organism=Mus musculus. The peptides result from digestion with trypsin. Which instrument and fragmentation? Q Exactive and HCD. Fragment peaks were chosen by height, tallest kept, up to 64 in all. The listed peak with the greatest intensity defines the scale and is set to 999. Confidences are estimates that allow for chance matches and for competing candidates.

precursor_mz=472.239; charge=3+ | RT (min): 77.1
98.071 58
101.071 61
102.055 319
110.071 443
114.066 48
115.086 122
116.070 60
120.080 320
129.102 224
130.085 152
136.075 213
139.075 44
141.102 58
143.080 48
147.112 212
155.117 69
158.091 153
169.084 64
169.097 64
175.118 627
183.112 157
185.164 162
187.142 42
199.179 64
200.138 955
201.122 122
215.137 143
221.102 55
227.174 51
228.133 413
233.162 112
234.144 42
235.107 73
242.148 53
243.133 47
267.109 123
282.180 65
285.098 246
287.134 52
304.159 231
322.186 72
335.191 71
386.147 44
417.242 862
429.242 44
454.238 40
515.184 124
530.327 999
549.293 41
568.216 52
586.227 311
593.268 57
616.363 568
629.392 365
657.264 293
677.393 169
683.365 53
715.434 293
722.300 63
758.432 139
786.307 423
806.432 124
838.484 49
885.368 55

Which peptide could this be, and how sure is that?
  M[Oxidation]HTEAAEVLLER: 95%

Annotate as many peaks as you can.
E immonium 102.055, H immonium 110.071, int. AA-CO 115.086, int. AA 143.080, y1-NH3 158.091, y1 175.118, int. LL-CO 199.179, int. LE-CO 215.137, b2-CH4SO 221.102, int. LL 227.174, int. LE 243.133, b2 285.098, y2-NH3 287.134, y2 304.159, b3 386.147, y3 417.242, b4 515.184, y4 530.327, b5-H2O 568.216, b5 586.227, y5 629.392, b6 657.264, b7-CH4SO 722.300, y6 758.432, b7 786.307, b8 885.368